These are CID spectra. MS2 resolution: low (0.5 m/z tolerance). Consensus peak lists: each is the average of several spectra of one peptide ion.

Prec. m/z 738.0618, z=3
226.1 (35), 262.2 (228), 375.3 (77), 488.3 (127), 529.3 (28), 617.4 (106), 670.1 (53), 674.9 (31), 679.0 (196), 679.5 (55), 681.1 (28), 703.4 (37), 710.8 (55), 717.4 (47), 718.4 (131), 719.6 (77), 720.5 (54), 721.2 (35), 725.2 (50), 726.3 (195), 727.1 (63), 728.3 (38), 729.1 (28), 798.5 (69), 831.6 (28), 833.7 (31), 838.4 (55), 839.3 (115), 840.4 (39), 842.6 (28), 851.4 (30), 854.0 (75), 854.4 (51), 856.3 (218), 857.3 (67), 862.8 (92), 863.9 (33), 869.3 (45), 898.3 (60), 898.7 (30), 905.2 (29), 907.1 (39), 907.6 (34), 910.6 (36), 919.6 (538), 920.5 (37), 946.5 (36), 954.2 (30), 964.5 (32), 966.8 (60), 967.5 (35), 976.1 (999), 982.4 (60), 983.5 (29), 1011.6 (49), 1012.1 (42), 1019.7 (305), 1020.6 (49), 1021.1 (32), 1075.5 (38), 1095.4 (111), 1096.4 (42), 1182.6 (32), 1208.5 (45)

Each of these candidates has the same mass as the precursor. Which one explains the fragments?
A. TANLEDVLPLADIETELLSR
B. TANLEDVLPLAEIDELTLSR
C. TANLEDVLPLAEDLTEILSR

TANLEDVLPLAEDLTEILSR, option C. b and y ion matches: 12 for A, 12 for B and 14 for C.

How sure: secure
Assigned peaks:
m/z 976.1: b18²⁺
m/z 919.6: b17²⁺
m/z 1019.7: b19²⁺
m/z 262.2: y2
m/z 856.3: b8
m/z 679.0: y12²⁺
m/z 726.3: b7-NH3
m/z 718.4: y6
m/z 488.3: y4
m/z 839.3: b8-NH3
m/z 617.4: y5
m/z 862.8: b16²⁺
m/z 375.3: y3
m/z 719.6: y6 isotope
m/z 798.5: b15²⁺
m/z 857.3: b8 isotope
m/z 838.4: b8-H2O
m/z 907.1: y16²⁺
m/z 840.4: b8-NH3 isotope
m/z 1075.5: y9
m/z 946.5: y8
m/z 529.3: b5
m/z 831.6: y7
m/z 842.6: y15²⁺